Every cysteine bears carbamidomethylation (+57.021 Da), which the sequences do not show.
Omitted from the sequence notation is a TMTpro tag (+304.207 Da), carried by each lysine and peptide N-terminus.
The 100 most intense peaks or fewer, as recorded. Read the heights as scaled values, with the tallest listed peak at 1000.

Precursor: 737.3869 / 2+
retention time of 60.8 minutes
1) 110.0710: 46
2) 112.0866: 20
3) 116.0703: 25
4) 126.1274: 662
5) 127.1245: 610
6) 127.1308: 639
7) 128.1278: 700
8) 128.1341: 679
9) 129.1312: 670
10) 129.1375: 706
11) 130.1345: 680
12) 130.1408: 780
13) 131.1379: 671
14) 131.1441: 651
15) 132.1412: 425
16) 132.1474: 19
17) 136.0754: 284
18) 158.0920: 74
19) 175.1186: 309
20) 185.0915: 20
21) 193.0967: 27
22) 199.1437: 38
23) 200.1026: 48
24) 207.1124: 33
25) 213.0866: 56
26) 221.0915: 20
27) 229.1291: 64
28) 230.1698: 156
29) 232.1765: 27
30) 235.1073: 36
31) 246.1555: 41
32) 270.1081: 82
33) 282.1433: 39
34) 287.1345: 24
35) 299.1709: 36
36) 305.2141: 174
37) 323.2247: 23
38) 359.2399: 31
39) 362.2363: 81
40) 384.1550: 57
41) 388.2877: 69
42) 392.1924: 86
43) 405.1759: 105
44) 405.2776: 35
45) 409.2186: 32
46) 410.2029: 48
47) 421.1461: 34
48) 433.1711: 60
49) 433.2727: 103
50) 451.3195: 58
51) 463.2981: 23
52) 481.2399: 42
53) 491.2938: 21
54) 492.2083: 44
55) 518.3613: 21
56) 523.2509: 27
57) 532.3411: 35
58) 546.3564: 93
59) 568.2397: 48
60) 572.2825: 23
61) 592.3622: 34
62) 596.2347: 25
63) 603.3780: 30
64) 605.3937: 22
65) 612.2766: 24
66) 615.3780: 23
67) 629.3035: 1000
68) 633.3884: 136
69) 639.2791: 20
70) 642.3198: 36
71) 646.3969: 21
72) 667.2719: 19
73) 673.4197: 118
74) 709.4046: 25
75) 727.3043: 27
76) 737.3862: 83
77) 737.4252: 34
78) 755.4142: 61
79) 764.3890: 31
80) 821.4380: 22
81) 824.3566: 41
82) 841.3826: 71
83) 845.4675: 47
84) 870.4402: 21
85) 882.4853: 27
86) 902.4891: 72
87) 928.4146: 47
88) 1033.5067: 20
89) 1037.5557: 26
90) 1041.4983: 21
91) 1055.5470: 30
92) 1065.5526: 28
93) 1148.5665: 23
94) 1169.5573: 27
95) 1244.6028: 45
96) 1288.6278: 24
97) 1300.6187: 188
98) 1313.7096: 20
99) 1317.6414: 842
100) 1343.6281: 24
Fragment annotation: 175.1186 y1 +R, 246.1555 y2 +A, 409.2186 y3 +Y, 572.2825 y4 +Y, 629.3035 y5 +G, 841.3826 y7 +PD, 928.4146 y8 +S, 1041.4983 y9 +L, 362.2363 b1 +G, 433.2727 b2 +A, 546.3564 b3 +L, 633.3884 b4 +S, 845.4675 b6 +PD, 902.4891 b7 +G, 1065.5526 b8 +Y, 158.0920 y1-NH3, 229.1291 y2-NH3, 392.1924 y3-NH3, 612.2766 y5-NH3, 727.3043 y6-NH3, 824.3566 y7-NH3, 615.3780 b4-H2O, 405.2776 a2, 518.3613 a3, 605.3937 a4, 1037.5557 a8, 737.3862 parent++, 185.0915 internal SP, 193.0967 internal GY-CO, 207.1124 internal YA-CO, 213.0866 internal PD, 221.0915 internal GY, 235.1073 internal YA, 270.1081 internal PDG, 384.1550 internal GYY, 433.1711 internal PDGY, 596.2347 internal PDGYY, 667.2719 internal PDGYYA, 112.0866 Imm-R-NH3, 136.0754 Imm-Y, 305.2141 cleaved tag, 126.1274 tag reporter, 127.1245 tag reporter, 127.1308 tag reporter, 128.1278 tag reporter, 128.1341 tag reporter, 129.1312 tag reporter, 129.1375 tag reporter, 130.1345 tag reporter, 130.1408 tag reporter, 131.1379 tag reporter, 131.1441 tag reporter, 132.1412 tag reporter, 132.1474 tag reporter
Sequence: GALSPDGYYAR (confidence 0.99)
Modified residues: only the fixed ones | Chemical formula: C60[13C]7H101N15[15N]2O20 | Calculated monoisotopic mass: 1472.7584 Da | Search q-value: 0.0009 | From protein: Procollagen-lysine,2-oxoglutarate 5-dioxygenase 2 (Plod2, Q9R0B9) | Location: 430-440 | Organism: Mus musculus | Peptide ends: one end was not made by the enzyme

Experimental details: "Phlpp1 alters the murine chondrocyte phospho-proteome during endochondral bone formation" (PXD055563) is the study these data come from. In terms of species, the sample is from Mus musculus. Conditions of this sample: material: chondrocytes; extract: total protein (unenriched); fraction: 01. Digestion enzyme: trypsin. Recorded on Orbitrap Fusion Lumos.